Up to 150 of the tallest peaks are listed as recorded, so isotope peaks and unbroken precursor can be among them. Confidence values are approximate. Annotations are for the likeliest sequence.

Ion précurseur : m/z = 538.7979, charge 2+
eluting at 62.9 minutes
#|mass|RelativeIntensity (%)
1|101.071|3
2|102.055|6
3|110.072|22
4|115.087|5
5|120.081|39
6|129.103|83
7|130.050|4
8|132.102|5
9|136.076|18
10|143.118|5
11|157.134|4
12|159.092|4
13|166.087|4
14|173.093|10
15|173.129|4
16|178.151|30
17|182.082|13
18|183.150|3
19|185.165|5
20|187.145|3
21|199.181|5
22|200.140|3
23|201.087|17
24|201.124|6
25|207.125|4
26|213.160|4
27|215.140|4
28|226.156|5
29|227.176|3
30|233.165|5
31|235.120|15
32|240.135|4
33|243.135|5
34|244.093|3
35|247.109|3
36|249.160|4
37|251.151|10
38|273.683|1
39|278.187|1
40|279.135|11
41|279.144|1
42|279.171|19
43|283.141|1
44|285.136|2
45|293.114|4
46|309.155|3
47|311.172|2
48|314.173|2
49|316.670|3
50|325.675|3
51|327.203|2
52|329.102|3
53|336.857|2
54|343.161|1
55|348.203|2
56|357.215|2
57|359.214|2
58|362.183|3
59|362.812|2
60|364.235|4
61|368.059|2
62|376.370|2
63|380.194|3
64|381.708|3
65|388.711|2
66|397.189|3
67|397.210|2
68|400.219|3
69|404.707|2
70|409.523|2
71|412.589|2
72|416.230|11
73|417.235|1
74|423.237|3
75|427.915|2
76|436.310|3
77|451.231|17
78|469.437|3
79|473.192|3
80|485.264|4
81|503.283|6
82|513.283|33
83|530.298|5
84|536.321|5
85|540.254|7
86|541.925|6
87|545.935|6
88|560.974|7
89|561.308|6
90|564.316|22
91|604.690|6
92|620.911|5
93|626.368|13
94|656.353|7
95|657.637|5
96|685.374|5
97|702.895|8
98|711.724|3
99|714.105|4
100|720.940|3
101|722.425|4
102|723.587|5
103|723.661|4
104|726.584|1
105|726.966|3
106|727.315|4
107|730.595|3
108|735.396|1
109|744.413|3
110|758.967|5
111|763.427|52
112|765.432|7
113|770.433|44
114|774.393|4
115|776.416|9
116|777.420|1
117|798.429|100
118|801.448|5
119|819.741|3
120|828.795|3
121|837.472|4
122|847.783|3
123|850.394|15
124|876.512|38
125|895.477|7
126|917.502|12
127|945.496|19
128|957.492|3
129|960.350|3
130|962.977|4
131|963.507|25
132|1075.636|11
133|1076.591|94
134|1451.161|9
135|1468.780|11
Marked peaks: y1 +I at 132.102 | y2 +F at 279.171 | y3 +H at 416.230 | y4 +P at 513.283 | y5 +L at 626.368 | y6 +H at 763.427 | y7 +I at 876.512 | y8(2+) +E at 503.283 | b2 +AE at 201.087 | b3 +I at 314.173 | b4 +H at 451.231 | b5 +L at 564.316 | b7 +PH at 798.429 | b8 +F at 945.496 | a2 at 173.093 | a4 at 423.237 | a5 at 536.321 | a7 at 770.433 | a8 at 917.502 | parent at 1076.591 | internal HLP at 348.203 | internal EIH-H2O at 362.183 | internal IHL at 364.235 | internal EIH at 380.194 | internal HLPH at 485.264 | immonium E at 102.055 | immonium H at 110.072 | immonium F at 120.081 | y3 13C at 417.235
Candidate: AEIHLPHFI
Confidence: 99%
Mods: none
Elemental formula: C52H77N13O12
Backbone bonds with an ion: 8 of 8
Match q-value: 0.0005
Precursor neutral mass: 1075.581 Da
Stretches of unproven order: none

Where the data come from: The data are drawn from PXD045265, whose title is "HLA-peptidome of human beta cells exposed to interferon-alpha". Material from Homo sapiens was analysed. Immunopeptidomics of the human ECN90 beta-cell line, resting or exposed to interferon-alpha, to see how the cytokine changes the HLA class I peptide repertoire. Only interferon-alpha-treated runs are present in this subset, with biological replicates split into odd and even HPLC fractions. Conditions of this sample: strain: ECN90 beta-cell line; material: pancreatic beta cells; treatment: interferon-alpha; fraction: even HPLC fractions pool. Protease treatment was omitted before the peptides were measured. Analysis was carried out on Q Exactive HF.